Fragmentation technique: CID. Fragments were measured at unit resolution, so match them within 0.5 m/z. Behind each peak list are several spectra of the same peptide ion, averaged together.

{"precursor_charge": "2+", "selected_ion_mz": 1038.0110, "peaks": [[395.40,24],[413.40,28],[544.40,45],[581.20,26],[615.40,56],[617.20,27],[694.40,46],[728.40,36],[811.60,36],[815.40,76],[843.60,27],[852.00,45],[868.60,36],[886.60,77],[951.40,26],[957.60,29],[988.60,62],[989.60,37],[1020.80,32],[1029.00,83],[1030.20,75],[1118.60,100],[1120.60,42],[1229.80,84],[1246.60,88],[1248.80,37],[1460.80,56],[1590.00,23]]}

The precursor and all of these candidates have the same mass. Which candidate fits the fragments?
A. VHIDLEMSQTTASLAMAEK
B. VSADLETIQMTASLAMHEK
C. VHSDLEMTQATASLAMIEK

Best fit: B
Count the b and y ions that match: 1 for A, 13 for B and 2 for C.

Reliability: 0.99
Marked peaks:
y3-18 395.40
y3 413.40
y4 544.40
y5 or b6 615.40
y6 728.40
b8-18 811.60
y7 815.40
y15^2+ 852.00
y8 886.60
b9 957.60
y18^2+ 988.60
precursor-18^2+ 1029.00
y10 1118.60
y11 1246.60
y13 1460.80
y14 1590.00